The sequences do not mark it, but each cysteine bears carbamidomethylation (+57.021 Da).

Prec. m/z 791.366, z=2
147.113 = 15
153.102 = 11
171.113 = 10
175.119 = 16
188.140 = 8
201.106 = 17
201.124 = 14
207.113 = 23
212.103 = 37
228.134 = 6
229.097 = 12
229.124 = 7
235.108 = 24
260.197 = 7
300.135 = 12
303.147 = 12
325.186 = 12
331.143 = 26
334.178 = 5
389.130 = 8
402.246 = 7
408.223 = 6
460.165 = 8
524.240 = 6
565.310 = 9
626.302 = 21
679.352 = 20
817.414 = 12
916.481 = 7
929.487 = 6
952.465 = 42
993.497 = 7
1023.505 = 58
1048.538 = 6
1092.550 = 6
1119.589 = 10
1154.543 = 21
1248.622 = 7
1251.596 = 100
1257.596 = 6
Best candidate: LGCPMACLNYNIR
Certainty: very likely
Runners-up: none close
Molecular formula: C66H108N20O19S3 | Calculated mass: 1580.7262 Da | Intensity explained: 60% | Source protein: Long-chain fatty acid transport protein 2 (Slc27a2, P97524) | Taxon: Rattus norvegicus | Observed mass: 1580.717 Da | Stretches of unproven order: L1-G2, C7-L8, N11-I12
Peak annotations: b2-H2O at 153.102 | b2 at 171.113 | y1 at 175.119 | internal-LN at 228.134 | internal-PMA at 300.135 | a3 at 303.147 | b3 at 331.143 | internal-CPM at 389.130 | y3 at 402.246 | internal-CPMA at 460.165 | y4 at 565.310 | y10++ at 626.302 | y5 at 679.352 | y7 at 952.465 | y8 at 1023.505 | y9 at 1154.543 | y10 at 1251.596

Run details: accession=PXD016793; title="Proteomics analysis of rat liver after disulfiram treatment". The specimen is from Rattus norvegicus. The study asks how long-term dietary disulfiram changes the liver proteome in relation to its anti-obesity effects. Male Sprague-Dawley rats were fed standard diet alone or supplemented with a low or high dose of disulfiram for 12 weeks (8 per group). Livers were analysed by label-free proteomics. The protease used was trypsin. The instrument in this experiment was Q Exactive; ions were fragmented by HCD.